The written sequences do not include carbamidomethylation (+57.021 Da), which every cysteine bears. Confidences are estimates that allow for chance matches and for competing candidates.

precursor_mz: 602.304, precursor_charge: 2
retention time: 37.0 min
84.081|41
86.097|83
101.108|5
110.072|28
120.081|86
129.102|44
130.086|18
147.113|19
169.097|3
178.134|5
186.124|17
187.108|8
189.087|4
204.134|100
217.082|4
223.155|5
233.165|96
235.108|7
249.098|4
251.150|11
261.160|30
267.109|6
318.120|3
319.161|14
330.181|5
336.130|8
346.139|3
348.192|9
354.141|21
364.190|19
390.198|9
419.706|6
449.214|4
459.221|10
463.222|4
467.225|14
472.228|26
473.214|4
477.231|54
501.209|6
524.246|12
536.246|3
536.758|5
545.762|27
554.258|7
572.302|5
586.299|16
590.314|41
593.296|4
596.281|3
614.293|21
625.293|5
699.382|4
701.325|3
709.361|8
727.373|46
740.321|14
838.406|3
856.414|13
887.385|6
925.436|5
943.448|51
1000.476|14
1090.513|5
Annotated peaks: 84.081: imm. K-NH3; 86.097: imm. L/I; 101.108: imm. K; 110.072: imm. H; 120.081: imm. F; 129.102: y1-H2O; 130.086: y1-NH3; 147.113: y1; 186.124: y2-H2O; 187.108: y2-NH3; 189.087: int. SE-CO; 204.134: y2; 217.082: int. SE; 223.155: int. HL-CO; 233.165: a2; 235.108: int. FS; 249.098: int. EH-H2O; 251.150: int. HL; 261.160: b2; 267.109: int. EH; 319.161: y3; 330.181: b3-H2O; 336.130: int. SEH-H2O; 348.192: b3; 354.141: int. SEH; 364.190: b6^2+; 390.198: y4; 419.706: y8-H2O^2+; 459.221: b4-H2O; 463.222: y9-H2O^2+; 467.225: int. SEHL; 472.228: y9^2+; 477.231: b4; 501.209: int. FSEH; 536.758: y10-H2O^2+; 545.762: y10^2+; 572.302: y6-H2O; 586.299: a5; 590.314: y6; 593.296: parent-H2O^2+; 596.281: b5-H2O; 614.293: b5; 699.382: a6; 709.361: b6-H2O; 727.373: b6; 838.406: y8-H2O; 856.414: y8; 925.436: y9-H2O; 943.448: y9; 1000.476: b9; 1090.513: y10
Call: LFSEHLSADGK 99%
Mods: none
Bonds covered: 10 of 10
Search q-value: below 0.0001
From protein: DEP domain-containing protein (zgc:152951, A0A8C4DD34)
Residues: 251-261
Measured neutral mass: 1202.593 Da

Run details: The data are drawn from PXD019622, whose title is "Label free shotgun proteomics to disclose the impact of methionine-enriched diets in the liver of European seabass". Organism of origin: Dicentrarchus labrax. Sample conditions: material: liver; time: 85 days of feeding. Peptides were generated by digestion with trypsin. MS/MS acquired on Q Exactive.